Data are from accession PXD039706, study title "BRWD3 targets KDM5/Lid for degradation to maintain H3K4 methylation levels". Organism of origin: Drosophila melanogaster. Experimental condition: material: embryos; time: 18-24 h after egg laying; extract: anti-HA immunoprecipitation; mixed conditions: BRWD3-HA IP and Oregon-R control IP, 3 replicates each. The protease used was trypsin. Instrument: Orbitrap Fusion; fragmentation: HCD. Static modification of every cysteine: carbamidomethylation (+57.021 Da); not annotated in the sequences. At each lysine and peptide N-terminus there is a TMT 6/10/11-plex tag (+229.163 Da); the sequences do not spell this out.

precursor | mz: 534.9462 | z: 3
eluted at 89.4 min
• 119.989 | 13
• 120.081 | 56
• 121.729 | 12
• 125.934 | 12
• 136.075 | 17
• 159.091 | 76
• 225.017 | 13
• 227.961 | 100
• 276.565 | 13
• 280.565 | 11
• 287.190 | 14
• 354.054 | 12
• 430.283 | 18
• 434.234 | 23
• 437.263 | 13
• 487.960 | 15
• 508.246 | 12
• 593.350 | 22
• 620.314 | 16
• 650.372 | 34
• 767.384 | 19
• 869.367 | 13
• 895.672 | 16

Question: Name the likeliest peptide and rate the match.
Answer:
#1 TVYGWFWSATR | 0.99

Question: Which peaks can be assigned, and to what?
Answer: 159.091 is immonium W | 120.081 is immonium F | 650.372 is b4 | 434.234 is y4 | 593.350 is b3 | 767.384 is y6 | 430.283 is b2 | 136.075 is immonium Y | 620.314 is y5

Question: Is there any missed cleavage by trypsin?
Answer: Zero.

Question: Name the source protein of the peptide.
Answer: HL04814p (slf, Q8SZK9), residues 132 to 142.

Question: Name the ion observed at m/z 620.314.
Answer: m/z 620.314 is assigned as y5, that is, the last 5 residues (WSATR), charge 1+.

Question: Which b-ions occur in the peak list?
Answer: b2, b3 and b4.